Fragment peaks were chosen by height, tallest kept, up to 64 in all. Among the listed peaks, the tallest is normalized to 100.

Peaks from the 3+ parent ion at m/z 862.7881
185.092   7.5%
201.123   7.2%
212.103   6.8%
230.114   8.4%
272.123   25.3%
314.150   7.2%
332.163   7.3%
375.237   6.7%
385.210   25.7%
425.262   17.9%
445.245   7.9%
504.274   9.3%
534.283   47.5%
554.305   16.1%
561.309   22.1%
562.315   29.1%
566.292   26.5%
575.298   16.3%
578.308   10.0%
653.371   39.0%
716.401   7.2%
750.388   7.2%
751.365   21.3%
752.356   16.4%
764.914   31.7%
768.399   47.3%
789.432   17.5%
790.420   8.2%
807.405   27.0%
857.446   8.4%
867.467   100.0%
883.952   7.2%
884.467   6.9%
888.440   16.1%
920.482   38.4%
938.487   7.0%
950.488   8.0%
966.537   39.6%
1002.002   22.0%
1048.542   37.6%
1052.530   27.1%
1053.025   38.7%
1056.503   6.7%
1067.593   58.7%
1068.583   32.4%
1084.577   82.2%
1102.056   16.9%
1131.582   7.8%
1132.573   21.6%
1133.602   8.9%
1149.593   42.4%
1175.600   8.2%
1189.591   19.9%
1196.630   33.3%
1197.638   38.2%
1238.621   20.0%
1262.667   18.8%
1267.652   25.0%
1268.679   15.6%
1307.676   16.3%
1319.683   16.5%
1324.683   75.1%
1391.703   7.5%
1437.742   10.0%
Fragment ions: [(425.262, "y3 +LHR"), (554.305, "y4 +E"), (653.371, "y5 +V"), (768.399, "y6 +D"), (867.467, "y7 +V"), (966.537, "y8 +V"), (1067.593, "y9 +T"), (1196.630, "y10 +E"), (1267.652, "y11 +A"), (1324.683, "y12 +G"), (750.388, "b6"), (807.405, "b7 +G"), (920.482, "b8 +L"), (1048.542, "b9 +Q"), (1149.593, "b10 +T"), (575.298, "b10^2"), (1262.667, "b11 +L"), (1319.683, "b12 +G"), (751.365, "y6-NH3"), (1307.676, "y12-NH3"), (1131.582, "b10-H2O"), (1132.573, "b10-NH3"), (566.292, "b10-H2O^2"), (201.123, "a2"), (212.103, "internal QT-H2O"), (230.114, "internal QT"), (1197.638, "y10 iso1")]
Possible sequences:
#1 LDRTYTGLQTLGAETVVDVELHR (99%)
Modified residues: none
Matched intensity: 55%
Backbone bonds with an ion: 15 of 22
From protein: YEATS domain-containing protein 2 (YEATS2, Q9ULM3)
Location: 309-331
Taxon: Homo sapiens
Precursor neutral mass: 2585.342 Da

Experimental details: The sample material stems from Homo sapiens. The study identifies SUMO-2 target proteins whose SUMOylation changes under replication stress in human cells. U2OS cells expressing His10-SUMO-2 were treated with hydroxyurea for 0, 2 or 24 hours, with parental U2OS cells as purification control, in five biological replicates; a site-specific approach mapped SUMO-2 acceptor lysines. Protease: trypsin. Peptides were fragmented with HCD.